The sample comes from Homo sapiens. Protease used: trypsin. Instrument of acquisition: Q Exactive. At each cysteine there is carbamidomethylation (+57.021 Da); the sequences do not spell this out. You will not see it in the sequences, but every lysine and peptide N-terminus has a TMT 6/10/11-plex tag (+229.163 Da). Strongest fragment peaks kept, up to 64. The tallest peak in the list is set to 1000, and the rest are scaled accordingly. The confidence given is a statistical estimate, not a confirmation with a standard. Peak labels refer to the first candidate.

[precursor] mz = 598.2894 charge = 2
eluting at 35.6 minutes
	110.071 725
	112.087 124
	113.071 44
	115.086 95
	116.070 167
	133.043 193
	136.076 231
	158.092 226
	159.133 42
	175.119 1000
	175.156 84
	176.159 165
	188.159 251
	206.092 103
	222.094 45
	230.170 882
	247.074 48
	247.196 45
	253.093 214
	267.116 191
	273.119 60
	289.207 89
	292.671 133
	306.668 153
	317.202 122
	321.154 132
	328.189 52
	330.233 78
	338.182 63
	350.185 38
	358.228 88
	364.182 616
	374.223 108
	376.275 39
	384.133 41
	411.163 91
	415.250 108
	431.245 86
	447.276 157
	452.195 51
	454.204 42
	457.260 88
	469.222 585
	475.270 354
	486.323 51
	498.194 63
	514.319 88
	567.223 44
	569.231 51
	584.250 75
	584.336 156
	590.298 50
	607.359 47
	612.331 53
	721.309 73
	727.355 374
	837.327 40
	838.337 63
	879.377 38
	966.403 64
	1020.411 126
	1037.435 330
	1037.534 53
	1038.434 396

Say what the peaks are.
175.119,y1
338.182,y2
469.222,y3
584.250,y4
721.309,y5
879.377,y7
317.202,b1
374.223,b2
475.270,b3
612.331,b4
306.668,b4²⁺
727.355,b5
364.182,b5²⁺
158.092,y1-NH3
321.154,y2-NH3
452.195,y3-NH3
567.223,y4-NH3
457.260,b3-H2O
289.207,a1
447.276,a3
584.336,a4
247.074,int. N(deam)M
253.093,int. HN(deam)
384.133,int. HN(deam)M
411.163,int. GTHN(deam)
110.071,immonium H
112.087,immonium R-NH3
136.076,immonium Y
230.170,cleaved tag

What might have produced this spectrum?
SGTHN(deam)MYR
Certainty: near certain

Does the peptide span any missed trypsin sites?
It has none.

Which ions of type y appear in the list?
y1, y2, y3, y4, y5 and y7.

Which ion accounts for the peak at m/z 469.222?
The peak at m/z 469.222 belongs to y3, i.e. the last 3 residues (MYR), charge 1+.